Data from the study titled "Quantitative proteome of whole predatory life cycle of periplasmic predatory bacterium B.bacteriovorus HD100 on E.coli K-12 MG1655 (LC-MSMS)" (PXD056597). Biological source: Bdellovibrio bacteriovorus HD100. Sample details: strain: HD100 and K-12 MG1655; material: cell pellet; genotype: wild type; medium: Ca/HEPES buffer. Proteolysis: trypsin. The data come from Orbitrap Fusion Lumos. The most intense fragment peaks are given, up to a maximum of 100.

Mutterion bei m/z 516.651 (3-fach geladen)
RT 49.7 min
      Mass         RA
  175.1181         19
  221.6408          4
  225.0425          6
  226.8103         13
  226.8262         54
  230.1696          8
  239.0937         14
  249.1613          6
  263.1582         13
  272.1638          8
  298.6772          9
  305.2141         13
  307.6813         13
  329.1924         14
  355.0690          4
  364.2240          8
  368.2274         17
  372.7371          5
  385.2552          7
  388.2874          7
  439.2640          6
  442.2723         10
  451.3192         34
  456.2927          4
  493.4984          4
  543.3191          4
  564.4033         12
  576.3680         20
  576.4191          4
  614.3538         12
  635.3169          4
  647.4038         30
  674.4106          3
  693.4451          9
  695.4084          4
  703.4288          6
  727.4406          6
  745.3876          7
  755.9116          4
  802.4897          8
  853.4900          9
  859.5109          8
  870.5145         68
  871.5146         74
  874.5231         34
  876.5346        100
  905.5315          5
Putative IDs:
1. [TMTpro]-HTALQEIK[TMTpro] (very high)
Mods: a TMTpro tag on the N-terminus and a TMTpro tag on K8
Calculated mass: 1546.9328 Da
Explained intensity: 21%
Protein match: Endonuclease MutS2 (mutS, Q6MNH7)
Residues: 590-597
Precursor neutral mass: 1546.931 Da
Residues the ladder does not order: none
Fragment matches: 451.32 is y1, 564.40 is y2, 693.45 is y3, 442.27 is b1, 221.64 is b1++, 543.32 is b2, 272.16 is b2++, 614.35 is b3, 307.68 is b3++, 727.44 is b4, 364.22 is b4++, 263.16 is b2-H2O++, 298.68 is b3-H2O++, 305.21 is whole tag